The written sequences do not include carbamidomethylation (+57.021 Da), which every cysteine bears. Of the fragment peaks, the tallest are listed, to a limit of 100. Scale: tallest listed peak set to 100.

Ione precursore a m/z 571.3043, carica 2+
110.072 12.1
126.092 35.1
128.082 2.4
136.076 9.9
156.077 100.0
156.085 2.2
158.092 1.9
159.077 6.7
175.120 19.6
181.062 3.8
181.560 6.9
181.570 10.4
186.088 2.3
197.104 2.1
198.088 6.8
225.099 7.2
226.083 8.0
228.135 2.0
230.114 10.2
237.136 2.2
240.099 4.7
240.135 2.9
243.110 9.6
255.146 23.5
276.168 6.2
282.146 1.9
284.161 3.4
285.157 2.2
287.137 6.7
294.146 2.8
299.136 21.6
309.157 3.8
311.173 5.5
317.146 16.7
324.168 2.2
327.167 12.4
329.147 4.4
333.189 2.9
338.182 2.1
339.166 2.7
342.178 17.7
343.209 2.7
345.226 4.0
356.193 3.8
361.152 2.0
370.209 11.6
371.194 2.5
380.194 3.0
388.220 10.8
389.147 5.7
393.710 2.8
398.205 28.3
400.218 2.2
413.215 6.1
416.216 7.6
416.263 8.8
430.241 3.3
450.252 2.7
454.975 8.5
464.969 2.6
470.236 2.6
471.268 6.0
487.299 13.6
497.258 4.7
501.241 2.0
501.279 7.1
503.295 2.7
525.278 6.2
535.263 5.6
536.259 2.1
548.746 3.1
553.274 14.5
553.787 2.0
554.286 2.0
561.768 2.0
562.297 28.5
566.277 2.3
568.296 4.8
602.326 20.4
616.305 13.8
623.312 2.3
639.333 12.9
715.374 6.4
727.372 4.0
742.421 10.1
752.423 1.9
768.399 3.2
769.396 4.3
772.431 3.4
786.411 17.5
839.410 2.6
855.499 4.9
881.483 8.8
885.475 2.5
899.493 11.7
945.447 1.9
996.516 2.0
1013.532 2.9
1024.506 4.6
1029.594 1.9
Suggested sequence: QNLLM(+15.99)K(+42.01)LHS 60%; QNLLMK(+42.01)LH(+15.99)S 15%; (+42.01)-QNLLM(+15.99)KLHS 15%
The doubt is over which residue is modified.
From protein: Serine/threonine-protein kinase MEC1 (MEC1, P38111)
Protein positions: 1618-1626
Fragment ions, assuming the first: 1013.53 = y8, 243.11 = b2, 356.19 = b3, 616.31 = b5, 786.41 = b6, 393.71 = b6²⁺, 899.49 = b7, 450.25 = b7²⁺, 996.52 = y8-NH3, 225.10 = b2-H2O, 226.08 = b2-NH3, 338.18 = b3-H2O, 339.17 = b3-NH3, 768.40 = b6-H2O, 769.40 = b6-NH3, 881.48 = b7-H2O, 562.30 = parent-H2O²⁺, 110.07 = imm(H), 126.09 = imm(K(ac)-NH3)

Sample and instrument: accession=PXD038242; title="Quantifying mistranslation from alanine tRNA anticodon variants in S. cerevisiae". The material is from Saccharomyces cerevisiae. Sample conditions: material: cells; medium: medium lacking leucine and uracil. Proteolysis was carried out with trypsin. Mass spectrometer: Orbitrap Eclipse. Fragmentation method: HCD.